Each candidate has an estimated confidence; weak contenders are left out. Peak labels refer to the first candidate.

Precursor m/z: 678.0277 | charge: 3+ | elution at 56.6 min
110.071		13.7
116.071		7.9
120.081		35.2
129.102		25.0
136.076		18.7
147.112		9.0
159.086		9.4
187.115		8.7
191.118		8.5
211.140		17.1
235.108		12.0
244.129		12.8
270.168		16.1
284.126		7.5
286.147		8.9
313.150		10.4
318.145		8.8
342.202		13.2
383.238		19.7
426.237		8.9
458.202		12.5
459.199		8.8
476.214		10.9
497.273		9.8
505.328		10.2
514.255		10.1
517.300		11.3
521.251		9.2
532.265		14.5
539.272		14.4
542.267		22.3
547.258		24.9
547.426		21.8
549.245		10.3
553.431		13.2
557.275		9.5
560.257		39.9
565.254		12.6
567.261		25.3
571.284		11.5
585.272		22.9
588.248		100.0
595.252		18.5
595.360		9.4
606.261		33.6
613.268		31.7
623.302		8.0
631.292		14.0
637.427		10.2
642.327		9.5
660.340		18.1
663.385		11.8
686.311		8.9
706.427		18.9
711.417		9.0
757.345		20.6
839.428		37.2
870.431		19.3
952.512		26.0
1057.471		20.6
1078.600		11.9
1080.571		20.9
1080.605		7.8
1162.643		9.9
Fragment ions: 110.071 (H immonium), 244.129 (b2), 284.126 (b3-NH3), 286.147 (y5++), 571.284 (y5), 686.311 (y6), 757.345 (y7), 839.428 (b9), 870.431 (y8), 952.512 (b10), 1080.571 (y10), 1162.643 (b12)
Candidate peptides:
#1 KDGGLGPVDIPLIADTNHSL, highly likely
Calculated mass: 2031.0637 Da
Intensity explained: 18%
Termini: one end was not made by the enzyme

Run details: The digesting enzyme was trypsin.